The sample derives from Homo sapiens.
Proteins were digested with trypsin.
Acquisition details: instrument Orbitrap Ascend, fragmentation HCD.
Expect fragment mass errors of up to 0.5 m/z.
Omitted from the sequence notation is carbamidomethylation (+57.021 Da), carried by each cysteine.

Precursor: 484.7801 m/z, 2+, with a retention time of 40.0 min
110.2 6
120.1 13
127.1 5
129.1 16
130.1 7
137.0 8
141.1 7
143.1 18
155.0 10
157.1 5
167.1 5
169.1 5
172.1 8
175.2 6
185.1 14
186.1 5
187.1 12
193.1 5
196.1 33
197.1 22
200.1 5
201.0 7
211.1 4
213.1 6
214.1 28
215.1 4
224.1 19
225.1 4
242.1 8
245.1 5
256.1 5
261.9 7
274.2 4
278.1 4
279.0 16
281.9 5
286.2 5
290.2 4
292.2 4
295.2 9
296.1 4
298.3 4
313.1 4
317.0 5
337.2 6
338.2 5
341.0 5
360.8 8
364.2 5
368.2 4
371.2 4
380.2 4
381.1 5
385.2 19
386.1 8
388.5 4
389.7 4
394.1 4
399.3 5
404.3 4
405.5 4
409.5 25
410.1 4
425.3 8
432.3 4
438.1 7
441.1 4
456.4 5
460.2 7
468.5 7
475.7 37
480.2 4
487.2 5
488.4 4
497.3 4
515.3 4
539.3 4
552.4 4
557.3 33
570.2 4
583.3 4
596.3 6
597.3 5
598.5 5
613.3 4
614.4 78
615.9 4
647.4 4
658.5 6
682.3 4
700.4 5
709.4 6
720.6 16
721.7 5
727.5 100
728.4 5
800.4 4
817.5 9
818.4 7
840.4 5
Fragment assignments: y6 (727.5); y5 (614.4); p-H2O^2 (475.7); y4 (557.3); a2 (214.1); b2-H2O (224.1); y4^2 (279.0); y1 (185.1); F immonium (120.1); y2-H2O (295.2); b2 (242.1); y3 (460.2); b3-H2O (337.2); y6+i (728.4); y7 (840.4)
Sequences that fit: {"QIIGPFQR[Label:13C(6)15N(4)]": 0.99}
Modifications: a heavy SILAC label on R8
Precursor error: -2.3 ppm
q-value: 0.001
Protein match: Structural maintenance of chromosomes protein 1A (SMC1A, Q14683)
Location: 19-26
Protein's organism: Homo sapiens
Neutral mass: 967.546 Da